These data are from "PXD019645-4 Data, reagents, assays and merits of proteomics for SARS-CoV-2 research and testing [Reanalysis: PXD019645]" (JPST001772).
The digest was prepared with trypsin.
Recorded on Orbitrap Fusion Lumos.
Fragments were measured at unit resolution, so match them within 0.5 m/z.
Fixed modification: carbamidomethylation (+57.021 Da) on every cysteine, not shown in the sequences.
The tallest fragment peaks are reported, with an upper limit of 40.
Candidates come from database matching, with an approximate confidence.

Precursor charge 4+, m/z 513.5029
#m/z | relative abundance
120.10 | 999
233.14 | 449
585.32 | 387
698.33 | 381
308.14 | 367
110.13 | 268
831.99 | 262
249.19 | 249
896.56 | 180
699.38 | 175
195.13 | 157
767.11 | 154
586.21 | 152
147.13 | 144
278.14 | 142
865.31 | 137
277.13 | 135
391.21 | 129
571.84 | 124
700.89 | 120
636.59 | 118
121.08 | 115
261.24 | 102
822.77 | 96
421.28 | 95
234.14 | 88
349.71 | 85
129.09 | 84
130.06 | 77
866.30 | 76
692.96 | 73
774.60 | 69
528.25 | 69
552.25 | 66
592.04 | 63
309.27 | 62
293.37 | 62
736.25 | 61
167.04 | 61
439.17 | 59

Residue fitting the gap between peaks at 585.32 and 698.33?
The interval measures 113.01 and matches leucine or isoleucine (L/I), residue mass 113.08.

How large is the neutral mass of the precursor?
2049.982 Da, obtained as 4 × (m/z − 1.00728).

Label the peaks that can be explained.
[(147.13, "y1"), (278.14, "y2"), (391.21, "y3"), (528.25, "y4"), (585.32, "y5"), (293.37, "y5^2"), (698.33, "y6"), (349.71, "y6^2"), (767.11, "y13^2"), (261.24, "b2"), (129.09, "y1-H2O"), (233.14, "a2"), (110.13, "immonium H"), (120.10, "immonium F"), (586.21, "y5 13C"), (699.38, "y6 13C")]

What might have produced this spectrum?
LFEEFRDSDDVLGHIMK
Assignment confidence: confident